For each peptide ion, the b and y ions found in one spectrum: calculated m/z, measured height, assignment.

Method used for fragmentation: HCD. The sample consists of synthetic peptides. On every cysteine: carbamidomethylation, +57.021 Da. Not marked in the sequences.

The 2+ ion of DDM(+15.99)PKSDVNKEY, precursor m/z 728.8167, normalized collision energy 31
MZ=182.081 | intensity=11.0 | ann=y1
MZ=231.061 | intensity=2.0 | ann=b2
MZ=311.124 | intensity=7.0 | ann=y2
MZ=378.097 | intensity=9.0 | ann=b3
MZ=439.219 | intensity=29.0 | ann=y3
MZ=540.272 | intensity=2.0 | ann=y9^2
MZ=553.262 | intensity=13.0 | ann=y4
MZ=573.758 | intensity=9.0 | ann=b10^2
MZ=603.244 | intensity=2.0 | ann=b5
MZ=613.790 | intensity=2.0 | ann=y10^2
MZ=638.280 | intensity=100.0 | ann=b11^2
MZ=652.330 | intensity=10.0 | ann=y5
MZ=690.276 | intensity=6.0 | ann=b6
MZ=767.357 | intensity=4.0 | ann=y6
MZ=805.303 | intensity=42.0 | ann=b7
MZ=854.389 | intensity=3.0 | ann=y7
MZ=904.372 | intensity=44.0 | ann=b8
MZ=1018.415 | intensity=51.0 | ann=b9
MZ=1079.537 | intensity=3.0 | ann=y9
MZ=1146.510 | intensity=16.0 | ann=b10

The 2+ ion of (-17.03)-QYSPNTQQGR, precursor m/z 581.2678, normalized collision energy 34
MZ=175.119 | intensity=18.0 | ann=y1
MZ=232.140 | intensity=31.0 | ann=y2
MZ=275.103 | intensity=10.0 | ann=b2
MZ=352.178 | intensity=2.0 | ann=y6^2
MZ=360.199 | intensity=40.0 | ann=y3
MZ=362.135 | intensity=11.0 | ann=b3
MZ=400.704 | intensity=100.0 | ann=y7^2
MZ=444.220 | intensity=11.0 | ann=y8^2
MZ=488.258 | intensity=43.0 | ann=y4
MZ=573.230 | intensity=3.0 | ann=b5
MZ=589.305 | intensity=62.0 | ann=y5
MZ=674.278 | intensity=5.0 | ann=b6
MZ=703.348 | intensity=49.0 | ann=y6
MZ=800.401 | intensity=59.0 | ann=y7
MZ=887.433 | intensity=6.0 | ann=y8

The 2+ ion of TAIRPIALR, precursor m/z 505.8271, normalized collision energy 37
MZ=173.092 | intensity=24.0 | ann=b2
MZ=175.119 | intensity=98.0 | ann=y1
MZ=285.192 | intensity=7.0 | ann=y5^2
MZ=286.176 | intensity=3.0 | ann=b3
MZ=288.203 | intensity=4.0 | ann=y2
MZ=326.711 | intensity=2.0 | ann=b6^2
MZ=359.240 | intensity=9.0 | ann=y3
MZ=362.229 | intensity=2.0 | ann=b7^2
MZ=363.243 | intensity=4.0 | ann=y6^2
MZ=419.785 | intensity=5.0 | ann=y7^2
MZ=442.277 | intensity=20.0 | ann=b4
MZ=455.303 | intensity=6.0 | ann=y8^2
MZ=472.324 | intensity=4.0 | ann=y4
MZ=539.330 | intensity=1.0 | ann=b5
MZ=569.377 | intensity=100.0 | ann=y5
MZ=652.414 | intensity=9.0 | ann=b6
MZ=723.451 | intensity=37.0 | ann=b7
MZ=836.535 | intensity=17.0 | ann=b8
MZ=838.562 | intensity=1.0 | ann=y7

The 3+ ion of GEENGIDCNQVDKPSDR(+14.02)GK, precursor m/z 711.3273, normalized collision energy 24
MZ=187.071 | intensity=25.0 | ann=b2
MZ=316.114 | intensity=8.0 | ann=b3
MZ=337.185 | intensity=2.0 | ann=y6^2
MZ=401.233 | intensity=7.0 | ann=y7^2
MZ=430.157 | intensity=4.0 | ann=b4
MZ=458.746 | intensity=4.0 | ann=y8^2
MZ=487.178 | intensity=3.0 | ann=b5
MZ=600.262 | intensity=7.0 | ann=b6
MZ=629.331 | intensity=3.0 | ann=y11^2
MZ=673.363 | intensity=7.0 | ann=y6
MZ=709.346 | intensity=24.0 | ann=y12^2
MZ=715.289 | intensity=2.0 | ann=b7
MZ=766.860 | intensity=100.0 | ann=y13^2
MZ=801.458 | intensity=2.0 | ann=y7
MZ=823.402 | intensity=24.0 | ann=y14^2
MZ=851.912 | intensity=70.0 | ann=y15^2
MZ=908.934 | intensity=54.0 | ann=y16^2
MZ=973.455 | intensity=33.0 | ann=y17^2

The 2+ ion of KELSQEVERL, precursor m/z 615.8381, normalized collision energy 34
MZ=132.102 | intensity=7.2 | ann=y1
MZ=258.145 | intensity=18.8 | ann=b2
MZ=288.203 | intensity=20.3 | ann=y2
MZ=371.229 | intensity=20.3 | ann=b3
MZ=417.246 | intensity=11.6 | ann=y3
MZ=458.261 | intensity=2.9 | ann=b4
MZ=516.314 | intensity=23.2 | ann=y4
MZ=550.291 | intensity=14.5 | ann=b9^2
MZ=586.320 | intensity=2.9 | ann=b5
MZ=645.357 | intensity=26.1 | ann=y5
MZ=715.362 | intensity=2.9 | ann=b6
MZ=773.415 | intensity=26.1 | ann=y6
MZ=814.430 | intensity=2.9 | ann=b7
MZ=860.447 | intensity=100.0 | ann=y7
MZ=973.531 | intensity=97.1 | ann=y8
MZ=1099.574 | intensity=2.9 | ann=b9
MZ=1102.574 | intensity=63.8 | ann=y9

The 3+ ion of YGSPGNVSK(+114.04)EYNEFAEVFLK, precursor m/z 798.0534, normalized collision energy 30
MZ=147.113 | intensity=27.0 | ann=y1
MZ=221.092 | intensity=95.0 | ann=b2
MZ=260.197 | intensity=24.0 | ann=y2
MZ=308.124 | intensity=45.0 | ann=b3
MZ=407.265 | intensity=44.0 | ann=y3
MZ=506.334 | intensity=30.0 | ann=y4
MZ=635.376 | intensity=22.0 | ann=y5
MZ=675.310 | intensity=18.0 | ann=b7
MZ=706.413 | intensity=70.0 | ann=y6
MZ=815.909 | intensity=11.0 | ann=y12^2
MZ=853.482 | intensity=90.0 | ann=y7
MZ=859.425 | intensity=21.0 | ann=y13^2
MZ=908.959 | intensity=8.0 | ann=y14^2
MZ=965.981 | intensity=11.0 | ann=y15^2
MZ=982.524 | intensity=47.0 | ann=y8
MZ=994.492 | intensity=13.0 | ann=y16^2
MZ=1043.018 | intensity=100.0 | ann=y17^2
MZ=1096.567 | intensity=48.0 | ann=y9
MZ=1115.045 | intensity=9.0 | ann=y19^2
MZ=1133.522 | intensity=9.0 | ann=b10
MZ=1259.631 | intensity=22.0 | ann=y10
MZ=1388.673 | intensity=19.0 | ann=y11
MZ=1717.843 | intensity=6.0 | ann=y13